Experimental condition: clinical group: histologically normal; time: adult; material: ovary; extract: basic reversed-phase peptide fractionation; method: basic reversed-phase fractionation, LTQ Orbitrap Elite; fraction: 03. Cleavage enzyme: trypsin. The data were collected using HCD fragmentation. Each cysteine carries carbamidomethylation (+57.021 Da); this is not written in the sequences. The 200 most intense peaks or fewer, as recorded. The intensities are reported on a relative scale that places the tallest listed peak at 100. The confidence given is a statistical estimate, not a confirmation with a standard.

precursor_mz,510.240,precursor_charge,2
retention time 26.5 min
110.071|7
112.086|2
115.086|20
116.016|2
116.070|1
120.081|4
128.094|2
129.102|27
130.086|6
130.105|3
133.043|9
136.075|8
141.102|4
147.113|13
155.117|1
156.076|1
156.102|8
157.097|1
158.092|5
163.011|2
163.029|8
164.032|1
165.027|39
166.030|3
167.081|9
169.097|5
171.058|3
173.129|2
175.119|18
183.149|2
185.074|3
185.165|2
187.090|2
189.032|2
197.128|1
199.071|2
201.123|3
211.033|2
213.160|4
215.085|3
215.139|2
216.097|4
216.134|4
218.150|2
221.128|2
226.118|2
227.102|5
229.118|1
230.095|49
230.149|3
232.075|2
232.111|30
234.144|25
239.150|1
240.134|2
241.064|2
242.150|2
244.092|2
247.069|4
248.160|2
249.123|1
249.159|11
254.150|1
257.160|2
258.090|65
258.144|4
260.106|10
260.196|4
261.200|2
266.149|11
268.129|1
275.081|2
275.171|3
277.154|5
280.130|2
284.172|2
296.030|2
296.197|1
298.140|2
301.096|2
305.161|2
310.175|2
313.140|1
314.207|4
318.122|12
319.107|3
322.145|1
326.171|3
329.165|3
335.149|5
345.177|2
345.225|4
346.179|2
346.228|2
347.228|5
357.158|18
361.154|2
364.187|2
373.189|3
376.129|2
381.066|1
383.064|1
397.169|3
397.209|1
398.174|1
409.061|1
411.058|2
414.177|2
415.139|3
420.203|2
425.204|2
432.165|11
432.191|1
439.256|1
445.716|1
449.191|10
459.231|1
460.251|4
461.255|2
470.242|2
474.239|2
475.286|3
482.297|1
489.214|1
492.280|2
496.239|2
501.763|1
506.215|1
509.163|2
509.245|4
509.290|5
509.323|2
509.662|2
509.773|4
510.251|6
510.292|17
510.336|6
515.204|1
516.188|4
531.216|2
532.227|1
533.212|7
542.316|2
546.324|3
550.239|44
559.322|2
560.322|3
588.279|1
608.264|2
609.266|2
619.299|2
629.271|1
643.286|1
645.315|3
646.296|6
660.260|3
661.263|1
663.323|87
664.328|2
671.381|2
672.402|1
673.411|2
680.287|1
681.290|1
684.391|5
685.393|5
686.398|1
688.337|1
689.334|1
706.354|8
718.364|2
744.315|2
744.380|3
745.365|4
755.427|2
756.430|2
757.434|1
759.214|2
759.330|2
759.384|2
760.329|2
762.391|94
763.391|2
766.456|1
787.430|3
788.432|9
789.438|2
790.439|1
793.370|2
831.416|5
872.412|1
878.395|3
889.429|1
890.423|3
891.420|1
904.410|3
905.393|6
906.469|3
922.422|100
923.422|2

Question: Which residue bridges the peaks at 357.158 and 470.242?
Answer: The difference is 113.084, which corresponds to leucine or isoleucine (L/I), residue mass 113.084.

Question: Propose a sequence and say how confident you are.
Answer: PCVLTNCR
Conf.: very strong, 99%

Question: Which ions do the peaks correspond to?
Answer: 112.086: imm(R-NH3); 133.043: imm(C(cam)); 158.092: y1-NH3+; 175.119: y1+; 185.165: int. VL-CO; 197.128: int. LT-H2O; 213.160: int. VL; 215.139: int. LT; 216.097: int. TN; 230.095: a2+; 232.111: int. CV-CO; 258.090: b2+; 260.106: int. CV; 275.081: int. NC; 296.197: int. VLT-H2O; 314.207: int. VLT; 318.122: y2-NH3+; 329.165: a3+; 335.149: y2+; 357.158: b3+; 373.189: y6-NH3++; 376.129: int. TNC; 432.165: y3-NH3+; 449.191: y3+; 470.242: b4+; 474.239: int. CVLT; 489.214: int. LTNC; 532.227: y4-H2O+; 533.212: y4-NH3+; 550.239: y4+; 645.315: y5-H2O+; 646.296: y5-NH3+; 663.323: y5+; 664.328: y5+ 13C; 744.380: y6-H2O+; 745.365: y6-NH3+; 762.391: y6+; 763.391: y6+ 13C; 904.410: y7-H2O+; 905.393: y7-NH3+; 922.422: y7+; 923.422: y7+ 13C

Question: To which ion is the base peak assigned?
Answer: mz=922.422; ion=y7+; description=the last 7 residues (CVLTNCR), charge 1+

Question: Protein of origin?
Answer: 4-trimethylaminobutyraldehyde dehydrogenase (ALDH9A1, P49189), residues 375 to 382.

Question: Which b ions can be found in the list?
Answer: b2, b3 and b4.